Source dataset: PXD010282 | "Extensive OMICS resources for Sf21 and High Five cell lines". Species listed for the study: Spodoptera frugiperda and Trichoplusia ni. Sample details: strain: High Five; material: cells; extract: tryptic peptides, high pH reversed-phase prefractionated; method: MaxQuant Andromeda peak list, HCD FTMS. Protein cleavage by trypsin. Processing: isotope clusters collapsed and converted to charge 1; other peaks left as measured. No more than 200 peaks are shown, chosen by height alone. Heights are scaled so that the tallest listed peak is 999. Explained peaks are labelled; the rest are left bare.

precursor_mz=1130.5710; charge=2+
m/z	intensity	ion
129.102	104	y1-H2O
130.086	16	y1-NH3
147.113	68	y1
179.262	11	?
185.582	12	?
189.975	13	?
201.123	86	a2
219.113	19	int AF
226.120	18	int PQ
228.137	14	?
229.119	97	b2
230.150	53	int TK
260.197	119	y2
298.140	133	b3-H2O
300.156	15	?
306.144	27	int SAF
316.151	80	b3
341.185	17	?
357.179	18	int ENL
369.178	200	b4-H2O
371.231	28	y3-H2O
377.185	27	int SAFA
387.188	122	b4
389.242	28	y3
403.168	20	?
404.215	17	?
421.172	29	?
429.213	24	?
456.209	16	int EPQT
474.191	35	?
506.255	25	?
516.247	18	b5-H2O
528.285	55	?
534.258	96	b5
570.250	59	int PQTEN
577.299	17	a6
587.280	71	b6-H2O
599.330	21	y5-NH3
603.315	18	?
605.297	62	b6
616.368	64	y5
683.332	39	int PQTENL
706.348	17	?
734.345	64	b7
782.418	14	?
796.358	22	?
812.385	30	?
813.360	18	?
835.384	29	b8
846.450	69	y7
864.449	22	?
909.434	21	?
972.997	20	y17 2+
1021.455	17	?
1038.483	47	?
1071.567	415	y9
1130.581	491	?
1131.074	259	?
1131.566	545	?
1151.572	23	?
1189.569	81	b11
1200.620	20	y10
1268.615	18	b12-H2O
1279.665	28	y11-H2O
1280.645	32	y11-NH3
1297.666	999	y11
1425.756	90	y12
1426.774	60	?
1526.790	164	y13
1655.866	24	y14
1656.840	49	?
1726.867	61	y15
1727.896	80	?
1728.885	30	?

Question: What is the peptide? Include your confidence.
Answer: DLSAFAETKPEPQTENLEIK, 0.99

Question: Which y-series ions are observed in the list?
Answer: y1, y2, y3, y5, y7, y9, y10, y11, y12, y13, y14, y15 and y17.

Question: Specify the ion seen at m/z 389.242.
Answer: m/z 389.242 represents y3, namely the last 3 residues (EIK), charge 1+.